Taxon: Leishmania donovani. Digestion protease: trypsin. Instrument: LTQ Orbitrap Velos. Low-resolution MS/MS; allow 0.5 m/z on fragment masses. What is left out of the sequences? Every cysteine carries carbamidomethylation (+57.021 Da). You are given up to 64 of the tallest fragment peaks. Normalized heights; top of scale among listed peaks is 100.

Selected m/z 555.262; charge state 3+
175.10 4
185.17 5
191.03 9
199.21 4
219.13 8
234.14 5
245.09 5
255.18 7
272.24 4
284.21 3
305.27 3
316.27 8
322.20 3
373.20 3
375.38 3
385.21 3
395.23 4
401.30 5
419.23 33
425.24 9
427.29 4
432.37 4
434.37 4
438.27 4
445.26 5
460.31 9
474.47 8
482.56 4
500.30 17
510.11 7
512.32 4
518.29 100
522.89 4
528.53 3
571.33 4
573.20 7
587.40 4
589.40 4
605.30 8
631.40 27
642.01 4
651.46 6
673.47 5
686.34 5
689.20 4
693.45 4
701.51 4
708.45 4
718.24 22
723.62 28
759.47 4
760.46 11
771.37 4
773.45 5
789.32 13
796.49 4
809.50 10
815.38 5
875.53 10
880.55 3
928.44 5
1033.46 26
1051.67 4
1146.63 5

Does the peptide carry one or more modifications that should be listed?
Negative.

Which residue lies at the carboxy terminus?
Lysine, written K.

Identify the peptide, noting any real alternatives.
SMPECLADEIVNASK (0.99)

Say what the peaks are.
234.14 (y(2)) | 305.27 (y(3)) | 419.23 (y(4)) | 518.29 (y(5)) | 631.40 (y(6)) | 760.46 (y(7)) | 875.53 (y(8)) | 438.27 (y(8)++) | 723.62 (y(13)++) | 219.13 (b(2)) | 445.26 (b(4)) | 605.30 (b(5)) | 718.24 (b(6)) | 789.32 (b(7)) | 395.23 (b(7)++) | 1033.46 (b(9)) | 1146.63 (b(10)) | 759.47 (b(14)++) | 401.30 (y(4)-H2O) | 500.30 (y(5)-H2O) | 427.29 (b(4)-H2O) | 771.37 (b(7)-H2O) | 191.03 (a(2)) | 316.27 (b(3) or y(6)++)

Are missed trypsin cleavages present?
Zero missed sites.